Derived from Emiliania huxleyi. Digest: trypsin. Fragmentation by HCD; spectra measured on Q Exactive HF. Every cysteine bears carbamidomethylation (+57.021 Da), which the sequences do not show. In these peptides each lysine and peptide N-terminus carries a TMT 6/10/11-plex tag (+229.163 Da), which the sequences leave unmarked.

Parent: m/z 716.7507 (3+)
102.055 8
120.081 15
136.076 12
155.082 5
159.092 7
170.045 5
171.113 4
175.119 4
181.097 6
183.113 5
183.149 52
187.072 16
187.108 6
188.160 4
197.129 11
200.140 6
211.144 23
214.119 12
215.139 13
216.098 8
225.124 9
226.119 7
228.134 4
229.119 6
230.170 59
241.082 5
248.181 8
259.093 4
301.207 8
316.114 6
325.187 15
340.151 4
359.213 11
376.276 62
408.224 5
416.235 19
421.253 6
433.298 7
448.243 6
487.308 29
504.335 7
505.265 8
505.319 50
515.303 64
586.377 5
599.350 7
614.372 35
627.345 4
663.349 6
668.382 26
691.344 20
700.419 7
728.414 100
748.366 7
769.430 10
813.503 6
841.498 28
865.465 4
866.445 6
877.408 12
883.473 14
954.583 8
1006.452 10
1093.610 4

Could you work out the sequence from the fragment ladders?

At charge 3+, a precursor m/z of 716.7507 gives a neutral mass of 2147.230 Da.

y-ion ladder, read starting at the C-terminus, from H2O plus a proton (19.018):
y1 376.276: +357.258 = K(+229.16)
y2 505.319: +129.043 = E
y3 668.382: +163.063 = Y
y4 769.430: +101.048 = T
y5 883.473: +114.043 = N
y7 1093.610: +210.137 = a gap consistent with L/I + P
Gap from the last y ion to MH+: 1054.63 = an unassigned stretch

b series (read from the N-terminus; start 1.007, a proton):
b1 359.213: +358.206 = E with the terminal +229.16
b2 416.235: +57.022 = G
b3 515.303: +99.068 = V
b4 614.372: +99.069 = V
b5 728.414: +114.042 = N
b6 841.498: +113.084 = L/I
b7 954.583: +113.085 = L/I

Joining the ladders at b 954.583 and y 1093.610: 101.05 = T

What the steps support is EGVVNLLT[gap 210.137]NTYEK; they leave the rest open. Read L as L or I.

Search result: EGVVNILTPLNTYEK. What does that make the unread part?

Gap 210.137 -> PL (210.137)
Its calculated mass is 2147.224 Da, and the precursor gives 2147.230.

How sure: high
Identified fragments:
102.055  imm(E)
136.076  imm(Y)
183.149  int(PL-CO)
197.129  int(LT-H2O)
200.140  int(NI-CO)
211.144  int(PL)
214.119  int(VN)
215.139  int(LT)
216.098  int(NT)
228.134  int(NI)
230.170  whole tag
325.187  int(PLN)
359.213  b1+
376.276  y1+
416.235  b2+
487.308  a3+
505.319  y2+
515.303  b3+
586.377  a4+
614.372  b4+
668.382  y3+
700.419  a5+
728.414  b5+
769.430  y4+
813.503  a6+
841.498  b6+
865.465  y5-H2O+
866.445  y5-NH3+
883.473  y5+
954.583  b7+
1093.610  y7+